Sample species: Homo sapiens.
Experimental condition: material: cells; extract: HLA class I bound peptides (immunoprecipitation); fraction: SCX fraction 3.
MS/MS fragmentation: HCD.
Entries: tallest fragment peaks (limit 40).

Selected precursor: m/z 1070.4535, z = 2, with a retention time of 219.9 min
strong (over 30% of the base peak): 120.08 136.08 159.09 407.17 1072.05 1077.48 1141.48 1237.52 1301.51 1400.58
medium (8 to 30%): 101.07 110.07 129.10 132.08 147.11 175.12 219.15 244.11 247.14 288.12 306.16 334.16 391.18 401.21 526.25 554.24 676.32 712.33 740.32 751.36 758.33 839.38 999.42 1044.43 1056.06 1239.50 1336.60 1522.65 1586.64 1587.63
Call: YGWFWVC[Carbamidomethyl]PGGGDIC[Carbamidomethyl]M[Oxidation]YR
ID confidence: 0.99
PTMs: carbamidomethylation on C7, carbamidomethylation on C14 and oxidation on M15
Cleavages seen: 8 of 16
Taxon: Homo sapiens
Annotated peaks:
120.08 F immonium
136.08 Y immonium
159.09 W immonium
175.12 y1
244.11 int. GW
306.16 int. WF-CO
334.16 int. WF
391.18 int. GWF
407.17 b3
526.25 a4
554.24 b4
740.32 b5
758.33 y5
839.38 b6
999.42 b7
1044.43 y9
1077.48 y10-CH4SO
1141.48 y10
1237.52 y11-CH4SO
1301.51 y11
1400.58 y12
1522.65 y13-CH4SO
1586.64 y13
1587.63 y13 13C